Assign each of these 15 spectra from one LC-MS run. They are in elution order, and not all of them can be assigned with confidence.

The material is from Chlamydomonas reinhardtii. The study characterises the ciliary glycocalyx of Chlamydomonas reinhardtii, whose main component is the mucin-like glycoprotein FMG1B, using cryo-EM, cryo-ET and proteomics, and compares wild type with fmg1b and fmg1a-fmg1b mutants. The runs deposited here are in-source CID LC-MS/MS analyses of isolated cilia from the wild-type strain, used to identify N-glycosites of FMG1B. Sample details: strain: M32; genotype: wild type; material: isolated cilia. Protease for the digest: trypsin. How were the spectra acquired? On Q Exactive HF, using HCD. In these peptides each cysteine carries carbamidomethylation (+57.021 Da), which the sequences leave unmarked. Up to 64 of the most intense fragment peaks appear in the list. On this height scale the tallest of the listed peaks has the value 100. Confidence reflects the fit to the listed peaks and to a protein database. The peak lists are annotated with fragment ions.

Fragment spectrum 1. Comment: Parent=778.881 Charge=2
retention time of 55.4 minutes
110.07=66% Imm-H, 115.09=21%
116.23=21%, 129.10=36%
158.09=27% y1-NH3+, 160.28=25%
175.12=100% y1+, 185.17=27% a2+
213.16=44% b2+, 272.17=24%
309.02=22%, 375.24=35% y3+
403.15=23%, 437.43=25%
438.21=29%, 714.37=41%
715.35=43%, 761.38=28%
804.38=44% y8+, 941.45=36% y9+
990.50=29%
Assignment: VLAANM(+15.99)HGADADSLR
Assignment confidence: 0.90

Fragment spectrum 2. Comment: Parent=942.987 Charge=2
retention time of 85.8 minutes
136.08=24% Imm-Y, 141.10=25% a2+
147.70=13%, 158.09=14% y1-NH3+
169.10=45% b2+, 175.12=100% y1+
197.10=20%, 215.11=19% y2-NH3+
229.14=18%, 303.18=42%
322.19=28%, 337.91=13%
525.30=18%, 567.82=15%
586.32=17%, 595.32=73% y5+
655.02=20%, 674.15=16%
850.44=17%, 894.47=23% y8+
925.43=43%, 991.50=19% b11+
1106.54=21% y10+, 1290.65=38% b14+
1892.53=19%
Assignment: PAPAAGTGRPDLADTYVGR
Assignment confidence: 0.90

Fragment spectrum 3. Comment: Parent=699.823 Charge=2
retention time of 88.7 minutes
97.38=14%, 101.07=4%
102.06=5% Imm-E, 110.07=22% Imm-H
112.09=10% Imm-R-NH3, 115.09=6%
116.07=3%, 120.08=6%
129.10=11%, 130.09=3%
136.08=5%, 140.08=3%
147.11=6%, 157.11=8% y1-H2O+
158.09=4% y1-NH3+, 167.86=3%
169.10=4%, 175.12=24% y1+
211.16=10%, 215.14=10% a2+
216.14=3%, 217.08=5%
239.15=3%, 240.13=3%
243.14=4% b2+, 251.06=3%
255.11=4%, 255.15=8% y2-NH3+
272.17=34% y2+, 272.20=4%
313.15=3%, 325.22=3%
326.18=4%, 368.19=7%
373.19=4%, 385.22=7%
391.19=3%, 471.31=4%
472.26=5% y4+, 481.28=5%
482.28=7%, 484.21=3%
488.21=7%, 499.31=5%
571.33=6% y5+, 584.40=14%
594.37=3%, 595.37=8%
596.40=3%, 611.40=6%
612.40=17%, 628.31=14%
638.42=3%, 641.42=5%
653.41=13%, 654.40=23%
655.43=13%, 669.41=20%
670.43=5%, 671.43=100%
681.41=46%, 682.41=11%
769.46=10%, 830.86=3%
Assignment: LEDDSMHVAEPR
Assignment confidence: 0.45

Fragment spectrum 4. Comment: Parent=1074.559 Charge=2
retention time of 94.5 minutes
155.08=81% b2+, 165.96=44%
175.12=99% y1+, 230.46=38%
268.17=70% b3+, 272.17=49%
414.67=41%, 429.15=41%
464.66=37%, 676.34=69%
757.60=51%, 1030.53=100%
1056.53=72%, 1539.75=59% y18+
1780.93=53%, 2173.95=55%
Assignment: GPLVIQ(+0.98)ASGGGGSAPNSPAPGTVR
Assignment confidence: 0.30
Competing matches: GPLVIQASGGGGSAPNSPAPGTVR selected as M+1 (0.15)

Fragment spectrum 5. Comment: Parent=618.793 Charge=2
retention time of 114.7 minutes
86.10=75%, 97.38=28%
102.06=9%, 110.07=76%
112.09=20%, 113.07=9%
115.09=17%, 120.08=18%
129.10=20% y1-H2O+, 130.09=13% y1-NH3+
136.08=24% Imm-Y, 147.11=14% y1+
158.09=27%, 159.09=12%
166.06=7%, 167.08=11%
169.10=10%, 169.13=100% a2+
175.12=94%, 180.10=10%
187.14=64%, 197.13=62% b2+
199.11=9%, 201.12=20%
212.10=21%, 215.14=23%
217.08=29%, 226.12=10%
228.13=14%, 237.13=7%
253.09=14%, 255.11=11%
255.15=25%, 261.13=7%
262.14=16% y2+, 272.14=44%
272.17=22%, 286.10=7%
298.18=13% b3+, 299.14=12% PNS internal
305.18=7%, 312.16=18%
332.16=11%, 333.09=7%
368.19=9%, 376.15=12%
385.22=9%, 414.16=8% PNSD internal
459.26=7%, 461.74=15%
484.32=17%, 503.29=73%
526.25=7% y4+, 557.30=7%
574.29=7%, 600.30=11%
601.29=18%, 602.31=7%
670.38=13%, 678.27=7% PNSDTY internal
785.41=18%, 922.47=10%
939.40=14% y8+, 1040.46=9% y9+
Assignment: PVTPNSDTYDK
Assignment confidence: 0.70

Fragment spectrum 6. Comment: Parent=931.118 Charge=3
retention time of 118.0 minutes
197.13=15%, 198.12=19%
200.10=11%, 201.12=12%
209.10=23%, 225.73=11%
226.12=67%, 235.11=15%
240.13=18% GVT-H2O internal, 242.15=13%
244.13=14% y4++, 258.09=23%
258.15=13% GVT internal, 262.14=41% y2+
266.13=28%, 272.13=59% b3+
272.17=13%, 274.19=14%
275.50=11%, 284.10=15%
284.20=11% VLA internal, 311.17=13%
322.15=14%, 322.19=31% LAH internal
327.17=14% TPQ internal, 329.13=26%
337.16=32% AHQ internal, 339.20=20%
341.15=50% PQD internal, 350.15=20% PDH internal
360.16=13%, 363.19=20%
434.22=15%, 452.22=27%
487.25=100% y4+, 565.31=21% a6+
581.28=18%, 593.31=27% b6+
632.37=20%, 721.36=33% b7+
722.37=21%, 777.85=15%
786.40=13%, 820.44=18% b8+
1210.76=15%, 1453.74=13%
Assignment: GDVLAHQVGVTSEPDHSTMELTPQDK
Assignment confidence: 0.60

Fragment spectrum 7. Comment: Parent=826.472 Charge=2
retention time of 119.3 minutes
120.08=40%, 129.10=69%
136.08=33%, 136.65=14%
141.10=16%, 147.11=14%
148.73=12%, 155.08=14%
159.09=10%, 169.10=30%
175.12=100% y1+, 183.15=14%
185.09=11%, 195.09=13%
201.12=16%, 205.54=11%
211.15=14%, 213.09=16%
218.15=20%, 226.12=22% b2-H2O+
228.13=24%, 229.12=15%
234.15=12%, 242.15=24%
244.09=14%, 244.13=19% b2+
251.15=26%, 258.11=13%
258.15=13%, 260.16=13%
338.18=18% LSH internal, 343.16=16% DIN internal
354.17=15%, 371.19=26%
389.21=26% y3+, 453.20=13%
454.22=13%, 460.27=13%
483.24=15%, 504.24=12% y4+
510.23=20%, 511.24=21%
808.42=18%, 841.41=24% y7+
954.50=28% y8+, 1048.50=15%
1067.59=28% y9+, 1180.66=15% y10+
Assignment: KDINLILSHIDVDR selected as M+1
Assignment confidence: 0.98

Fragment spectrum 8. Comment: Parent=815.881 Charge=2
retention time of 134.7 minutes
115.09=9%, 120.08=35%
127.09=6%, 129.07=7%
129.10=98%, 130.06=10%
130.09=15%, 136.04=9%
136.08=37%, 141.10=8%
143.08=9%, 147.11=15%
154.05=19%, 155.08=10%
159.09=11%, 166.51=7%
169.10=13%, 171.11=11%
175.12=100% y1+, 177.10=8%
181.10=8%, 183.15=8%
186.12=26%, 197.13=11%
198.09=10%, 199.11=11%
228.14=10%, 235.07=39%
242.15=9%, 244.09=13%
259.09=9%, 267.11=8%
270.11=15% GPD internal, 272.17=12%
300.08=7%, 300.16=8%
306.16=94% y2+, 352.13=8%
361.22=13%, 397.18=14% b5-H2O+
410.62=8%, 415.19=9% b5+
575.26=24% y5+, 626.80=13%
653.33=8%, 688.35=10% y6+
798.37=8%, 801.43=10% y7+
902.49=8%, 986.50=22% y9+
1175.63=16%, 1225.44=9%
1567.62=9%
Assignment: GGGKDDDGQLLGPDMR
Assignment confidence: 0.90

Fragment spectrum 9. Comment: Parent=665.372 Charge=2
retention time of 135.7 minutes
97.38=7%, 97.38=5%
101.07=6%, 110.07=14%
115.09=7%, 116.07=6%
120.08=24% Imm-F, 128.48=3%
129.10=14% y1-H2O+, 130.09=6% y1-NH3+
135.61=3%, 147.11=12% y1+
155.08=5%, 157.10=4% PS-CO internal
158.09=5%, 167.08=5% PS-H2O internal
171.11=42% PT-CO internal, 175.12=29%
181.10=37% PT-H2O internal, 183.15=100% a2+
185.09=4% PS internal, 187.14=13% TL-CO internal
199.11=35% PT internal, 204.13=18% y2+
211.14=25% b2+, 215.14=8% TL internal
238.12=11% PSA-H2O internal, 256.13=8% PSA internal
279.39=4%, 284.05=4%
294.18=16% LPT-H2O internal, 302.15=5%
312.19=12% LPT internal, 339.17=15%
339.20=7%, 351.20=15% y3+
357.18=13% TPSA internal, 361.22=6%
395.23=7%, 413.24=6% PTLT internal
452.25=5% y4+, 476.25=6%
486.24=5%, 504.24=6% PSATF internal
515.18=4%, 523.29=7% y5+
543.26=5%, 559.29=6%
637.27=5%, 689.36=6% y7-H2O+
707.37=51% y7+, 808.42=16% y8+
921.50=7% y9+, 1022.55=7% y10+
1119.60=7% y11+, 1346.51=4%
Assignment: PLPTLTPSATFGK
Assignment confidence: 0.99

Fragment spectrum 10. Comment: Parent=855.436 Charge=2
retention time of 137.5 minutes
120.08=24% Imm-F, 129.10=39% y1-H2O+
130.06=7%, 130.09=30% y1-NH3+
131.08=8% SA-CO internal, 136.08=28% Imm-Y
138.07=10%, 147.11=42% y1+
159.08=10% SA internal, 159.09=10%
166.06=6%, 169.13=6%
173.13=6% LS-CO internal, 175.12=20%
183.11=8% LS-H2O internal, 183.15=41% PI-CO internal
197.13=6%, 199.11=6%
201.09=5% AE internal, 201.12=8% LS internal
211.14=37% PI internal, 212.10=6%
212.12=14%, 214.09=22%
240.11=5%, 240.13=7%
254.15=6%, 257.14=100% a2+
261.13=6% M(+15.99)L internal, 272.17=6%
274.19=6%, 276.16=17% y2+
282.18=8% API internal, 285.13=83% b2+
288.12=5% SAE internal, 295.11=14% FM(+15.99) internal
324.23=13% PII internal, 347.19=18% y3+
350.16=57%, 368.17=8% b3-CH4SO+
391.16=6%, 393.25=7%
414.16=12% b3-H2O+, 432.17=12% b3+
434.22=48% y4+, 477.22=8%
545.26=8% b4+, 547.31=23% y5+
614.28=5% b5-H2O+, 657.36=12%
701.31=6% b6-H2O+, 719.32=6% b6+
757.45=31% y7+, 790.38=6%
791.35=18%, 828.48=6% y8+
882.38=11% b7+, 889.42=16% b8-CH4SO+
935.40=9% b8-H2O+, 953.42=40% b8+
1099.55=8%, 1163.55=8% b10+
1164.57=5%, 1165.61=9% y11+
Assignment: HFM(+15.99)LSSYAPIISAEK
Assignment confidence: 0.99

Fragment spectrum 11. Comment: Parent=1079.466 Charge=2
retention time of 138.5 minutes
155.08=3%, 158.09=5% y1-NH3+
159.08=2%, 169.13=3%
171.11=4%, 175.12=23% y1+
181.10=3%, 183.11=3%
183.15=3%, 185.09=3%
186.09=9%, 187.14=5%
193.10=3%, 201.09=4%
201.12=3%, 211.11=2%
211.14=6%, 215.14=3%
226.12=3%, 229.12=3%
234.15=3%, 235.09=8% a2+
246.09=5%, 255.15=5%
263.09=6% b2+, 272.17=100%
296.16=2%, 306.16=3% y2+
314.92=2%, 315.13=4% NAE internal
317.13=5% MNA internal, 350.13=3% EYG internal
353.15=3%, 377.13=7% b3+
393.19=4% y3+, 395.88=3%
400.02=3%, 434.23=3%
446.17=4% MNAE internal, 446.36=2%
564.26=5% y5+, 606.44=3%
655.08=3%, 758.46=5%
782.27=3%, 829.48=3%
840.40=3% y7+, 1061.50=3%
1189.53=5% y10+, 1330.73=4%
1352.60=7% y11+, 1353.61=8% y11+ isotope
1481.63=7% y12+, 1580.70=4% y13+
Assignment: MMNAEVEYGYEYLGNSMR selected as M+1
Assignment confidence: 0.99

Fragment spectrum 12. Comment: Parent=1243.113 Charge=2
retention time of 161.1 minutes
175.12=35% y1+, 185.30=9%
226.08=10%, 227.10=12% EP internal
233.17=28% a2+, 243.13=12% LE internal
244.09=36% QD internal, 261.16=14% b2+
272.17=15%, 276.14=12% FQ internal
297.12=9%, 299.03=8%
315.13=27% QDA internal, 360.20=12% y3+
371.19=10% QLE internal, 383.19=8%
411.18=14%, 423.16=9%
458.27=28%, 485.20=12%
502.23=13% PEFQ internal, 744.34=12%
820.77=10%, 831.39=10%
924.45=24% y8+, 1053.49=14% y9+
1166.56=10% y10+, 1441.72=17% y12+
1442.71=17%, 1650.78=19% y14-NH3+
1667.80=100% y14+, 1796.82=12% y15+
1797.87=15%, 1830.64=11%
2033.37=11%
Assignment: FIQDALEPEFQLESFTTQNAR selected as M+1
Assignment confidence: 0.90

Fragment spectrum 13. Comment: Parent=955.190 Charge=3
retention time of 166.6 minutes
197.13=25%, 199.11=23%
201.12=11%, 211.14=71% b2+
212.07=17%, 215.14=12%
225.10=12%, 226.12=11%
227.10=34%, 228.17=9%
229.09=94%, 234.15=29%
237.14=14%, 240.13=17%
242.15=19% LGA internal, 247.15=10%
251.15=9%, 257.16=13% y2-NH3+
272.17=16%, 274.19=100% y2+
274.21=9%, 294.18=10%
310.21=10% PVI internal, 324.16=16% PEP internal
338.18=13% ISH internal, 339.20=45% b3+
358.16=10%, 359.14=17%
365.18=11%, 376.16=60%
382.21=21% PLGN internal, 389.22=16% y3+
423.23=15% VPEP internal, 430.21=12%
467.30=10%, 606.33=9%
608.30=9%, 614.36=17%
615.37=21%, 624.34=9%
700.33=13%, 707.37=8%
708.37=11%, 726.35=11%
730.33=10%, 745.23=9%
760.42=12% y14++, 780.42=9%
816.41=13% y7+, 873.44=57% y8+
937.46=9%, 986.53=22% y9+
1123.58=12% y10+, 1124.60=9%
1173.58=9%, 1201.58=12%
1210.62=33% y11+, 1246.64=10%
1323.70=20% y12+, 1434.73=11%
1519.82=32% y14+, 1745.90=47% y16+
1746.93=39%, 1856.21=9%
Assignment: PLQPLGNIEGVPEPVISHLGALQDDVR
Assignment confidence: 0.90

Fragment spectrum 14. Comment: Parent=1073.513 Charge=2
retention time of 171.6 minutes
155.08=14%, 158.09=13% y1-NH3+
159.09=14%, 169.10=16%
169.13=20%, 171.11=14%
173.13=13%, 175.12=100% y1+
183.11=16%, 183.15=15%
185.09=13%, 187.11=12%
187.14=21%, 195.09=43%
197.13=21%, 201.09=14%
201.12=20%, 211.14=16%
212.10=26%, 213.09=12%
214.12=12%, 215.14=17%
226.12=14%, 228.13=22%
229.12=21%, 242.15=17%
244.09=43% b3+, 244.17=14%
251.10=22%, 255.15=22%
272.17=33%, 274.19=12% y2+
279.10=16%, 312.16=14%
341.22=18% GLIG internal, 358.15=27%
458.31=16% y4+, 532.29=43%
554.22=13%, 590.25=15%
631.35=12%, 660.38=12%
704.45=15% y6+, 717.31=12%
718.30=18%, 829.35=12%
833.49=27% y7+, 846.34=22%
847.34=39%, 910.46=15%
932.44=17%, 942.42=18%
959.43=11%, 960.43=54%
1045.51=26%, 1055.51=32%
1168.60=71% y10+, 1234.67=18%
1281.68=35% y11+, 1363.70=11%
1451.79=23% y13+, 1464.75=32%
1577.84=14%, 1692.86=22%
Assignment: AGDYDGDGLIGYDEFVAIVR selected as M+1
Assignment confidence: 0.90

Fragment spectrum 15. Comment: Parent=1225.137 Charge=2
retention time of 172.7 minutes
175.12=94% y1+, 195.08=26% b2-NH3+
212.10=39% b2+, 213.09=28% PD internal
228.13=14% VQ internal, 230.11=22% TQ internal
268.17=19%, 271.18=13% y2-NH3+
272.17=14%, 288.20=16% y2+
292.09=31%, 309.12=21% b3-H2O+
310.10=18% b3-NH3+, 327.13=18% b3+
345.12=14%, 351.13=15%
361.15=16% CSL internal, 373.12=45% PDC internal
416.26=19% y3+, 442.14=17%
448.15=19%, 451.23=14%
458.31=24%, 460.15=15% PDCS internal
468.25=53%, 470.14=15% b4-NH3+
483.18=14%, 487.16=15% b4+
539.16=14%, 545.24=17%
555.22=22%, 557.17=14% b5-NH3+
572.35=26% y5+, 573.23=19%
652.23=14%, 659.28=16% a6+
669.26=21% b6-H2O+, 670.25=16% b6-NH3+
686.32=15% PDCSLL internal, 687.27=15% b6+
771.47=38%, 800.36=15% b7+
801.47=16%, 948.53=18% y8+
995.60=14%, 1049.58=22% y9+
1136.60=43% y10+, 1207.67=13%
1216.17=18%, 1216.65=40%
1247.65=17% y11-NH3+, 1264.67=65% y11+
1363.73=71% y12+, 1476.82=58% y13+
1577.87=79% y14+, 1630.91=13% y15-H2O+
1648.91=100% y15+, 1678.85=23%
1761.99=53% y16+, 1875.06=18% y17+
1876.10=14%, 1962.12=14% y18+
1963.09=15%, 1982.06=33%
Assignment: NPDCSLLATLVQSTFTQGVQLR selected as M+1
Assignment confidence: 0.99